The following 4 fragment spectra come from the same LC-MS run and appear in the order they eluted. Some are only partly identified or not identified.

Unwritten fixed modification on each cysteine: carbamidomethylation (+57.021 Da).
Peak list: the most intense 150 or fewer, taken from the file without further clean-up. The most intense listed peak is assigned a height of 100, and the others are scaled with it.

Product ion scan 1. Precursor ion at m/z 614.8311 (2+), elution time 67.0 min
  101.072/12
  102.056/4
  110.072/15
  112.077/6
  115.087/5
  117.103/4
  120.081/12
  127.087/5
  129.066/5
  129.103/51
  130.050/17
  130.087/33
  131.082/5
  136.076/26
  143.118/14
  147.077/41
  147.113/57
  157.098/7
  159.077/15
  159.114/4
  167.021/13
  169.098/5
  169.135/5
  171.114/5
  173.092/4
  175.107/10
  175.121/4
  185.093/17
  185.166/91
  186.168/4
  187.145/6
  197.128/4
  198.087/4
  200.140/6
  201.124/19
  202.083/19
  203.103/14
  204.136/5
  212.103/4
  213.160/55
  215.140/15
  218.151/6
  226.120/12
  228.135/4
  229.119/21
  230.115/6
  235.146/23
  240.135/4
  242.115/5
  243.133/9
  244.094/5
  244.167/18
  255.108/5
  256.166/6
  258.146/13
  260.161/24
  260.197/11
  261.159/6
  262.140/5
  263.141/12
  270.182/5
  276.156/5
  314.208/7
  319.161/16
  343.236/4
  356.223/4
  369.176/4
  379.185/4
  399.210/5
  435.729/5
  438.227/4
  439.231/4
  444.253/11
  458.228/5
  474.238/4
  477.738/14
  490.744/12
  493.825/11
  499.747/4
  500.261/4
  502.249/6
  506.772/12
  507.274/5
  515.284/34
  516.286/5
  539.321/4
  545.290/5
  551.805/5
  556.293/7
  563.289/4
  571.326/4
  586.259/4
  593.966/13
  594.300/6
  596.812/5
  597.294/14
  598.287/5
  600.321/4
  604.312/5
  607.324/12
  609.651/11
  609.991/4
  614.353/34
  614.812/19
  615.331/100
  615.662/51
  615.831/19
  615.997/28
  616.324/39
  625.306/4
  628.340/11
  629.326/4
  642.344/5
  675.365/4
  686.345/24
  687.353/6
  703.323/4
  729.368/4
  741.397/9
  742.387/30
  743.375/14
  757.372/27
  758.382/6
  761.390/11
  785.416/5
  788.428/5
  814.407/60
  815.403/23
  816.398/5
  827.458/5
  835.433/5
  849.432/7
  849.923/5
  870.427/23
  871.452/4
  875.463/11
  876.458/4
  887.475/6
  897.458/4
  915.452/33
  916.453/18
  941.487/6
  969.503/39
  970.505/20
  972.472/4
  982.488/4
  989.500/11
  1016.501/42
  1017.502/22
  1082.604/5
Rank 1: VLTTGAGNPVGDK 99%
Backbone bonds with an ion: 9 of 12
Precursor neutral mass: 1227.648 Da
Order taken from the database: V1-L2, G5-A6, P9-V10
Fragment annotation: 147.113 (y1), 262.140 (y2), 319.161 (y3), 515.284 (y5), 629.326 (y6), 686.345 (y7), 814.407 (y9), 915.452 (y10), 458.228 (y10^2), 1016.501 (y11), 213.160 (b2), 314.208 (b3), 129.103 (y1-H2O), 130.087 (y1-NH3), 499.747 (y11-H2O^2), 556.293 (y12-H2O^2), 185.166 (a2), 212.103 (internal-TGA-H2O), 230.115 (internal-TGA), 369.176 (internal-PVGD), 186.168 (a2 M+1), 516.286 (y5 M+1), 687.353 (y7 M+1), 815.403 (y9 M+1), 916.453 (y10 M+1), 1017.502 (y11 M+1)

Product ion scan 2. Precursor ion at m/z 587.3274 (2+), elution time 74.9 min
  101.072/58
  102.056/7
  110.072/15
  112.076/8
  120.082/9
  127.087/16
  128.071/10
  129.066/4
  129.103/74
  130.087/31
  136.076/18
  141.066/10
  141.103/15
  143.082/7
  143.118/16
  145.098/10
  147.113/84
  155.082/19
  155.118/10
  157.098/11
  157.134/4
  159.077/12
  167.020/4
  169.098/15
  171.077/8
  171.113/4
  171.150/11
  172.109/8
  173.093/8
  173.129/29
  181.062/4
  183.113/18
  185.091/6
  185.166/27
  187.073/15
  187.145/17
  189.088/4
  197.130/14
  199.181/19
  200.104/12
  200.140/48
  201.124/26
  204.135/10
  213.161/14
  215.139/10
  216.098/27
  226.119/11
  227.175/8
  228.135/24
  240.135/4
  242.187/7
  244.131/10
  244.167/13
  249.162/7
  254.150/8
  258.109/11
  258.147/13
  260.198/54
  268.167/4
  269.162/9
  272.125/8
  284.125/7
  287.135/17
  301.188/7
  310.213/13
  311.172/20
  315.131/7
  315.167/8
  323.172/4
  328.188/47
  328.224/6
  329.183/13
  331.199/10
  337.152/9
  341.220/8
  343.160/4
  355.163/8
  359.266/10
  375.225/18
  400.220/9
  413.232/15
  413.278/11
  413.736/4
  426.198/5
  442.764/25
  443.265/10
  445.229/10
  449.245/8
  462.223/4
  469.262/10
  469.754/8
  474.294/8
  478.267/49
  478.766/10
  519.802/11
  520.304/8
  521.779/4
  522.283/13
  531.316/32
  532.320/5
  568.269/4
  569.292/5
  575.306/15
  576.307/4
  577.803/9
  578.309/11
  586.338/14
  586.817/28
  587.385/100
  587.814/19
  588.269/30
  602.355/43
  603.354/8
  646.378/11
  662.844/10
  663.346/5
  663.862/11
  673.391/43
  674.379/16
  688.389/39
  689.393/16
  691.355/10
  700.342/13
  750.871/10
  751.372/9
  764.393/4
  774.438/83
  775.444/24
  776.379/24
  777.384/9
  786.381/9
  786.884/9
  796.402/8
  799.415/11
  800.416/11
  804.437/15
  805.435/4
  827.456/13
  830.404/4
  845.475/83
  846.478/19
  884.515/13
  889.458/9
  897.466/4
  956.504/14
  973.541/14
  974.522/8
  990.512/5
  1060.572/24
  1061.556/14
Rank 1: ISQATAAGDVIK 99%
Backbone bonds with an ion: 11 of 11
Precursor neutral mass: 1172.640 Da
Order taken from the database: none
Fragment annotation: 147.113 (y1), 260.198 (y2), 359.266 (y3), 474.294 (y4), 531.316 (y5), 602.355 (y6), 673.391 (y7), 774.438 (y8), 845.475 (y9), 973.541 (y10), 1060.572 (y11), 201.124 (b2), 329.183 (b3), 400.220 (b4), 129.103 (y1-H2O), 130.087 (y1-NH3), 242.187 (y2-H2O), 956.504 (y10-NH3), 478.267 (y10-H2O^2), 521.779 (y11-H2O^2), 183.113 (b2-H2O), 311.172 (b3-H2O), 173.129 (a2), 301.188 (a3), 200.104 (internal-AAG), 226.119 (internal-ATA-H2O), 244.131 (internal-ATA), 272.125 (internal-GDV), 287.135 (internal-SQA), 315.131 (internal-AAGD), 315.167 (internal-ATAA), 328.188 (internal-DVI), 343.160 (internal-AGDV), 101.072 (imm(Q)), 478.766 (y10-H2O^2 M+1), 532.320 (y5 M+1), 603.354 (y6 M+1), 775.444 (y8 M+1), 846.478 (y9 M+1)

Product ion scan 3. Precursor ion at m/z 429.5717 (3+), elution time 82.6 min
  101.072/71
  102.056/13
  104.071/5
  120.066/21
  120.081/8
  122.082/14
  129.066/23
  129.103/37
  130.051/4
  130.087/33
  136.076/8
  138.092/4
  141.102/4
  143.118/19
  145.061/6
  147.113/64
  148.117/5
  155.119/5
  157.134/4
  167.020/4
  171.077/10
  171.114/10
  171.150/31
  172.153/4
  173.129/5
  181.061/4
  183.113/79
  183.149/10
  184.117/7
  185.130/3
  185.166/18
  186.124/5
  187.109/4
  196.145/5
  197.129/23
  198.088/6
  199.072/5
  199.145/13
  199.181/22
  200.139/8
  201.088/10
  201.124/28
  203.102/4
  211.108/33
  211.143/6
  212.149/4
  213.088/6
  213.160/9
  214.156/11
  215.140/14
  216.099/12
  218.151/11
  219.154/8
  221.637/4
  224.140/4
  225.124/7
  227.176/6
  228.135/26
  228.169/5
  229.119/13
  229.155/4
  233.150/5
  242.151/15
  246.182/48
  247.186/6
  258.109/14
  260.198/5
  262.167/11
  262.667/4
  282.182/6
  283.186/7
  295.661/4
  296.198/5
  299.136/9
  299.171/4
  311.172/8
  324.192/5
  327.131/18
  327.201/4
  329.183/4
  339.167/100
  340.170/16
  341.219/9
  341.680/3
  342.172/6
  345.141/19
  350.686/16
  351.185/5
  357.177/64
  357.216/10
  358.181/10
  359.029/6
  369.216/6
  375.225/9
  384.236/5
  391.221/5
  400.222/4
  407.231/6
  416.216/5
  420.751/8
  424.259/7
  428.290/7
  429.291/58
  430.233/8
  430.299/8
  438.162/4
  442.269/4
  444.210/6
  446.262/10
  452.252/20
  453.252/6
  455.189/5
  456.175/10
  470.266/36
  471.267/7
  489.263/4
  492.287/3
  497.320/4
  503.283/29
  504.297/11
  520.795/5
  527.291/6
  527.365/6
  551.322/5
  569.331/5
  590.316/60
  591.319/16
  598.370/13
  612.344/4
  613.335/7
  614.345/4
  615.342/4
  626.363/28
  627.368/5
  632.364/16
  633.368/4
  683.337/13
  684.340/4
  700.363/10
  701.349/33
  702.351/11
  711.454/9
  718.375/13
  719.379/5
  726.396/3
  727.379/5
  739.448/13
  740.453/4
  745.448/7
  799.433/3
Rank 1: Q(deam)VQLVQSGAEVK 80%; alternatively QVQ(deam)LVQSGAEVK 15%
Precursor neutral mass: 1285.693 Da
Fragment annotation for the first candidate: 147.113 (y1), 246.182 (y2), 375.225 (y3), 446.262 (y4), 503.283 (y5), 590.316 (y6), 295.661 (y6^2), 718.375 (y7), 229.119 (b2), 357.177 (b3), 470.266 (b4), 569.331 (b5), 129.103 (y1-H2O), 130.087 (y1-NH3), 228.169 (y2-H2O), 229.155 (y2-NH3), 357.216 (y3-H2O), 700.363 (y7-H2O), 701.349 (y7-NH3), 350.686 (y7-H2O^2), 799.433 (y8-H2O), 400.222 (y8-H2O^2), 520.795 (y10-H2O^2), 211.108 (b2-H2O), 339.167 (b3-H2O), 452.252 (b4-H2O), 551.322 (b5-H2O), 102.056 (a1), 201.124 (a2), 329.183 (a3), 442.269 (a4), 129.066 (internal-GA), 145.061 (internal-SG), 185.166 (internal-LV-CO), 198.088 (internal-QS-H2O), 200.139 (internal-VQ-CO), 201.088 (internal-AE), 213.160 (internal-LV), 214.156 (internal-QL-CO), 216.099 (internal-QS), 228.135 (internal-VQ), 242.151 (internal-QL), 258.109 (internal-GAE), 341.219 (internal-VQL), 345.141 (internal-SGAE), 101.072 (imm(Q)), 148.117 (y1 M+1), 247.186 (y2 M+1), 340.170 (b3-H2O M+1), 351.185 (y7-H2O^2 M+1), 358.181 (b3 M+1), 453.252 (b4-H2O M+1), 471.267 (b4 M+1), 591.319 (y6 M+1), 702.351 (y7-NH3 M+1), 719.379 (y7 M+1)

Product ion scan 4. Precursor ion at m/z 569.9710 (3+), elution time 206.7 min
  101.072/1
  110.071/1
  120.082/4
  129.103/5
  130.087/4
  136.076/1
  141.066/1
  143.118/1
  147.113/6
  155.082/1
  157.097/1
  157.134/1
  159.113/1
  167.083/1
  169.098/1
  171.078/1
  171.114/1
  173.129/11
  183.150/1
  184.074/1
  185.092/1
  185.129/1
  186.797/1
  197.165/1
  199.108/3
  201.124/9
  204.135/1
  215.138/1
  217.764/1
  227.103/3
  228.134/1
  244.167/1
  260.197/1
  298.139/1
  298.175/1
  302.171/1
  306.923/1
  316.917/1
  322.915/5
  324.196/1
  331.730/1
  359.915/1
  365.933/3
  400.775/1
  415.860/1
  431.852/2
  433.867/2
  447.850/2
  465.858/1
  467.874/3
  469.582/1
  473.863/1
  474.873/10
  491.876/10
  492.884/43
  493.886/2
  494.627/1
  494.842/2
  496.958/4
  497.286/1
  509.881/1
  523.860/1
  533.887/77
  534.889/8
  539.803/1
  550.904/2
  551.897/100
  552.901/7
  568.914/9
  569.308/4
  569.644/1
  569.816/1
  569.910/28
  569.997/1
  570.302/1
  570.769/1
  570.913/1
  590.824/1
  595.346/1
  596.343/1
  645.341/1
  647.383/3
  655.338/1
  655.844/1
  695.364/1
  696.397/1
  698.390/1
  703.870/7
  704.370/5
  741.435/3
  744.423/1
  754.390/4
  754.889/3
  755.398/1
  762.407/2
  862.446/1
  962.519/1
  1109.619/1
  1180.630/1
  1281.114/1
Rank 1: SLTPEAFSLDSSLRGK 90%
Backbone bonds with an ion: 9 of 15
Precursor neutral mass: 1706.891 Da
Order taken from the database: S1-L2, A6-F7, S8-L9, S11-R14
Fragment annotation: 147.113 (y1), 204.135 (y2), 647.383 (y6), 324.196 (y6^2), 762.407 (y7), 962.519 (y9), 1180.630 (y11), 590.824 (y11^2), 655.338 (y12^2), 703.870 (y13^2), 469.582 (y13^3), 754.390 (y14^2), 201.124 (b2), 302.171 (b3), 129.103 (y1-H2O), 130.087 (y1-NH3), 695.364 (y13-NH3^2), 173.129 (a2), 120.082 (imm(F)), 655.844 (y12^2 M+1), 704.370 (y13^2 M+1), 754.889 (y14^2 M+1), 755.398 (y14^2 M+2)

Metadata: The analysed material came from Homo sapiens. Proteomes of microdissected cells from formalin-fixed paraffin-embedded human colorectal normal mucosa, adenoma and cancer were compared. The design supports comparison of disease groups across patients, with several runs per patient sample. Conditions of this sample: material: colorectal tissue, microdissected cells (FFPE); clinical group: normal mucosa. Fragmented using HCD.